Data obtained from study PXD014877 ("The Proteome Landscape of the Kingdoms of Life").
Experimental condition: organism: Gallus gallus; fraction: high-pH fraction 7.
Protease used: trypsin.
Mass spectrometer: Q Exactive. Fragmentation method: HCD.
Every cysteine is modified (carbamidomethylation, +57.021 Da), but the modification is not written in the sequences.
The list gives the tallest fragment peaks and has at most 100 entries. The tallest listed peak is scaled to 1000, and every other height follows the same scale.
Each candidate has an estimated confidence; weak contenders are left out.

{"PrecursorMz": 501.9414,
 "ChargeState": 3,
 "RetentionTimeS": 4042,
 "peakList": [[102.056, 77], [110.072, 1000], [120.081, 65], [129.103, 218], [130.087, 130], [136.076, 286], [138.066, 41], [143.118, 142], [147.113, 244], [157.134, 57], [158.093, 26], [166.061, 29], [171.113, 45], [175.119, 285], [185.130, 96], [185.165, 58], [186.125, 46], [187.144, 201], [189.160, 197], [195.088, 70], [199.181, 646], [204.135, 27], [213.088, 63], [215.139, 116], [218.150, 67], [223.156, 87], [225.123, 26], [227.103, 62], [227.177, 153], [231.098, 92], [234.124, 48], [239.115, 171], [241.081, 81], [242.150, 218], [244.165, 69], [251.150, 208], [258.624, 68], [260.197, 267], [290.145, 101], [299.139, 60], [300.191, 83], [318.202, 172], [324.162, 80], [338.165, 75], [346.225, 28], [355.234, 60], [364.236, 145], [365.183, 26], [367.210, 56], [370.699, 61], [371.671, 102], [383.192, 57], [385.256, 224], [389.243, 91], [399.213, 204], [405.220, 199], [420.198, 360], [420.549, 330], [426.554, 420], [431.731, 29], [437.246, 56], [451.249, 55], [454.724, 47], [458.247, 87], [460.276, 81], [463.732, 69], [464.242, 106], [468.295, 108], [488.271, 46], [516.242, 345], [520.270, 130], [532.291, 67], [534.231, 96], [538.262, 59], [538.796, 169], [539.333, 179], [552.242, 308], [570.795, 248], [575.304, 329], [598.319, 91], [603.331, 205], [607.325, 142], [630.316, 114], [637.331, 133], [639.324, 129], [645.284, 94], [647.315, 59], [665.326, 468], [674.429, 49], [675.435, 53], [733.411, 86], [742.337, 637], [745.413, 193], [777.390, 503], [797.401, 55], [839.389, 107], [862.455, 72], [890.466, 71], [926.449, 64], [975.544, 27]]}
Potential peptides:
* LLHTLEGHAM(ox)PIR: near certain, 99%
Calculated monoisotopic mass: 1502.8028 Da; Error: -0.3 ppm; Explained intensity: 37%; Backbone bonds with an ion: 10 of 12; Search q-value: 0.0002; Measured neutral mass: 1502.802 Da; Order not fixed by the main ion series: P11-I12
Peak annotations: 102.056 (imm. E) | 110.072 (imm. H) | 158.093 (y1-NH3) | 175.119 (y1) | 199.181 (a2) | 227.177 (b2) | 346.225 (b3-H2O) | 364.236 (b3) | 367.210 (y7-CH4SO++) | 370.699 (y6++) | 385.256 (y3) | 399.213 (y7++) | 426.554 (y11+++) | 431.731 (y8-CH4SO++) | 451.249 (b8++) | 454.724 (y8-H2O++) | 463.732 (y8++) | 468.295 (y4-CH4SO) | 488.271 (y9-CH4SO++) | 520.270 (y9++) | 532.291 (y4) | 538.796 (y10-CH4SO++) | 539.333 (y5-CH4SO) | 570.795 (y10++) | 603.331 (y5) | 607.325 (y11-CH4SO++) | 630.316 (y11-H2O++) | 639.324 (y11++) | 733.411 (y7-CH4SO) | 797.401 (y7) | 862.455 (y8-CH4SO) | 926.449 (y8) | 975.544 (y9-CH4SO)